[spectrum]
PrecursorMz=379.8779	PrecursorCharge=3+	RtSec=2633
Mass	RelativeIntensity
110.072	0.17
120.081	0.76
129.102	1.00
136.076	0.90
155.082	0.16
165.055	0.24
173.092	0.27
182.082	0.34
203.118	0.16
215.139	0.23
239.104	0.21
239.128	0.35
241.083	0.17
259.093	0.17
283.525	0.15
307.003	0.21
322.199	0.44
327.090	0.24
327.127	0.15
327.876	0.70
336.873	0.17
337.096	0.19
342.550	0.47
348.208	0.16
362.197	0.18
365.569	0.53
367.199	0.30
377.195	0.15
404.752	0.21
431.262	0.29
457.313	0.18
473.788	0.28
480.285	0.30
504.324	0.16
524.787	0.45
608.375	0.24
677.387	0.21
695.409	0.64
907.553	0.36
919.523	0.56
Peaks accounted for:
- y_1 +Y, 182.082
- y_2 +G, 239.104
- y_3 +K, 367.199
- y_4 +L, 480.285
- y_5 +K, 608.375
- y_6 +S, 695.409
- y_6(2+), 348.208
- y_7(2+) +I, 404.752
- y_8-H2O, 919.523
- y_9-H2O(2+), 524.787
- a_2, 173.092
- SKLK internal, 457.313
- immonium Y, 136.076
Top hit: AEEISKLKGY 99%
PTMs: none
Elemental formula: C51H84N12O17
Theoretical neutral mass: 1136.6077 Da
Intensity explained: 36%
Bonds covered: 7 of 9
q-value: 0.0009
Protein match: Zinc finger E-box-binding homeobox 2 (ZEB2, O60315)
Location: 480-489
Organism: Homo sapiens
Residues whose order the peaks leave open: A1-E3

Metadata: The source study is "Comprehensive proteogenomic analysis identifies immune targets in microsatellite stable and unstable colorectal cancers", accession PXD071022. Sampled organism(s): Homo sapiens. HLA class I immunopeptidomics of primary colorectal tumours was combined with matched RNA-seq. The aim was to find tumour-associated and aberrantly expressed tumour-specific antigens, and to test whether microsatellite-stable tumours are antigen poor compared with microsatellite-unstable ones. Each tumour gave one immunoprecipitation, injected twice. Recorded for this sample: material: primary tumor tissue (colon); clinical group: colorectal signet ring cell carcinoma; extract: HLA class I peptides (W6/32 immunoprecipitation). Was there a digestion step? No, the peptides were measured without protease treatment. Instrument = Orbitrap Ascend.